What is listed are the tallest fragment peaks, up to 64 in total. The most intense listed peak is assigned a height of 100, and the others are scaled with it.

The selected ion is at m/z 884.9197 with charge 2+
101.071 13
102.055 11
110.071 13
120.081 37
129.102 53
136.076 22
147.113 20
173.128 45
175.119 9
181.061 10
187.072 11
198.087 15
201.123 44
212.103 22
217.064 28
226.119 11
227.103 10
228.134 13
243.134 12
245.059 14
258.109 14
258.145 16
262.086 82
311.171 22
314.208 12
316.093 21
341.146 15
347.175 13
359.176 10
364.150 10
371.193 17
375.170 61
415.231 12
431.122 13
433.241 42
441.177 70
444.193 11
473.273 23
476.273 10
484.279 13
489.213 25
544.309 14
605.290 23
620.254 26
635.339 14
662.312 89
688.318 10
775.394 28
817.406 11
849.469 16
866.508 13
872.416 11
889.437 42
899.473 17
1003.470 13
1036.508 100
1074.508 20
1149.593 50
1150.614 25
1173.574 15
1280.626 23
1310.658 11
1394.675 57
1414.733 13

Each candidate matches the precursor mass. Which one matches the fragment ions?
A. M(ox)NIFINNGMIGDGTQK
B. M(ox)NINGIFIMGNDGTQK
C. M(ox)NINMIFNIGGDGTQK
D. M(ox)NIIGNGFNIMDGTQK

Option C: M(ox)NINMIFNIGGDGTQK.

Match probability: 99%
Ion assignments: imm. Q at 101.071, imm. F at 120.081, y1-18 at 129.102, y1 at 147.113, b2-64 at 198.087, int NI at 228.134, b2-17 at 245.059, y2-17 at 258.145, b2 at 262.086, b3-64 at 311.171, a3 at 347.175, int INM at 359.176, b3 at 375.170, y4-18 at 415.231, y4 at 433.241, b4 at 489.213, y6 at 605.290, b5 at 620.254, y7 at 662.312, y8 at 775.394, y9-17 at 872.416, y9 at 889.437, y10 at 1036.508, y11 at 1149.593, y11 M+1 at 1150.614, y12 at 1280.626, y13 at 1394.675